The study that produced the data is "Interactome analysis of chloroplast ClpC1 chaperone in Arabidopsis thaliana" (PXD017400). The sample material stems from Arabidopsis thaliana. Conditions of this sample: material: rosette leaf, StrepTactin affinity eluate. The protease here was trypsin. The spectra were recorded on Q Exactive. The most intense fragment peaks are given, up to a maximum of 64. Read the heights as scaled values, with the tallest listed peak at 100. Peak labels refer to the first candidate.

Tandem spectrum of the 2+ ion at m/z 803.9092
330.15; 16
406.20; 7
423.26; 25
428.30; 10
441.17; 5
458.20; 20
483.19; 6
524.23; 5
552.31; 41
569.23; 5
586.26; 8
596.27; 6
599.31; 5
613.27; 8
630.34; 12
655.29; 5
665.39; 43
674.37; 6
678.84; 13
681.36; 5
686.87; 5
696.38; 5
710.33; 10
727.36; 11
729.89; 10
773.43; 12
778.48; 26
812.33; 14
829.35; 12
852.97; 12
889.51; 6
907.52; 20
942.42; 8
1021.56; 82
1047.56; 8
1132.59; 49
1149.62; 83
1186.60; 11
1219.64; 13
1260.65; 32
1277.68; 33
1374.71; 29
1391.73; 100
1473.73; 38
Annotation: y3 at 423.26; y4 at 552.31; y5 at 665.39; y6 at 778.48; y7 at 907.52; y8 at 1021.56; y9 at 1149.62; y10 at 1277.68; y11 at 1391.73; b4 at 458.20; b5 at 586.26; b7 at 829.35; b8 at 942.42; y7-H2O at 889.51; y9-NH3 at 1132.59; y10-NH3 at 1260.65; y10-H2O^2 at 630.34; y11-NH3 at 1374.71; b4-NH3 at 441.17; b5-NH3 at 569.23; b7-NH3 at 812.33; int LEY at 406.20
Shortlist:
  (cam)-SANQQNEILEYLK | low